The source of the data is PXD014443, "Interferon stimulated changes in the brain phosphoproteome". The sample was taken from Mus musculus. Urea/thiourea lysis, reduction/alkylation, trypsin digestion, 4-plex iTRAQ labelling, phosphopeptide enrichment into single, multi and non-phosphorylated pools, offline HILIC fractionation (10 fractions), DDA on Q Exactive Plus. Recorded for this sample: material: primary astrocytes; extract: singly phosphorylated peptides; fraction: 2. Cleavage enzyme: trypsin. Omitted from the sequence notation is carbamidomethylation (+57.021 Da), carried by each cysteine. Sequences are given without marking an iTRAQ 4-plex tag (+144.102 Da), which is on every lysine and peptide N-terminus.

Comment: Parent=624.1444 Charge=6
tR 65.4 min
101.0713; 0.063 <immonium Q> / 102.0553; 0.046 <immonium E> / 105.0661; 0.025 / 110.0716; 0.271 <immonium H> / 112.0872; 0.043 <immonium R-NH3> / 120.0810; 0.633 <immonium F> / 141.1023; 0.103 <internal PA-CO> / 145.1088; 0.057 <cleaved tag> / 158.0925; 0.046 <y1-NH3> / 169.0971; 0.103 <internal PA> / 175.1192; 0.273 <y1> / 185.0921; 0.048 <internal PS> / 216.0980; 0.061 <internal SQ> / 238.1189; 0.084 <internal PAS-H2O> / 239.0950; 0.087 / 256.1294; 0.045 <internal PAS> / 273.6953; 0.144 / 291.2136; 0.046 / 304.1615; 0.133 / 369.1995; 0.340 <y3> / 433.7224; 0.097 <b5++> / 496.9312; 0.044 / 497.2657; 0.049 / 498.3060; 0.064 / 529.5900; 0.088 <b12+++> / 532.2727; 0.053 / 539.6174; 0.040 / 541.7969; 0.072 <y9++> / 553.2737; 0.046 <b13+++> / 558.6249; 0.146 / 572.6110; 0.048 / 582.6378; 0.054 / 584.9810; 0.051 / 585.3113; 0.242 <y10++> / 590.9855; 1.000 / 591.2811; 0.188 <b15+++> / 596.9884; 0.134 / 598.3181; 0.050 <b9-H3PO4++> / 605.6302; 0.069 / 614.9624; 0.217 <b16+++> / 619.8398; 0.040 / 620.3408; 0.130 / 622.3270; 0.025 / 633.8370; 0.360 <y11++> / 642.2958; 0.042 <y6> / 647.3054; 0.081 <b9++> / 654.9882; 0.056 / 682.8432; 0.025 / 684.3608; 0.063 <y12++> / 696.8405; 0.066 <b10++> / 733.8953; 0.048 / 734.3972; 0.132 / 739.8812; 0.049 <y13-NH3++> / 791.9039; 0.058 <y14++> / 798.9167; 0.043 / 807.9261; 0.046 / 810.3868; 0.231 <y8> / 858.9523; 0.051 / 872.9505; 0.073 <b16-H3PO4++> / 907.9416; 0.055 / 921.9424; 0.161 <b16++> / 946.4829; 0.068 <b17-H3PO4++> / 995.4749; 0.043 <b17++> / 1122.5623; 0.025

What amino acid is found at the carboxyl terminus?
Arginine [R].

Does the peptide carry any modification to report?
Yes, the peptide has phosphorylation on S3.

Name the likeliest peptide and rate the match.
RRS[+79.9663]LEPSENVHGAGGAFPASQTPSKPASADGHR 85% or RRSLEPS[+79.9663]ENVHGAGGAFPASQTPSKPASADGHR 15%

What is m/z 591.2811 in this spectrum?
The signal at m/z 591.2811 corresponds to b15+++, namely the first 15 residues (RRSLEPSENVHGAGG), charge 3+.

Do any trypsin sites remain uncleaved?
2; cleavage was missed after R1 and R2.

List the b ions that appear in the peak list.
b5, b9, b10, b12, b13, b15, b16 and b17.

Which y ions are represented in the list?
y1, y3, y6, y8, y9, y10, y11, y12 and y14.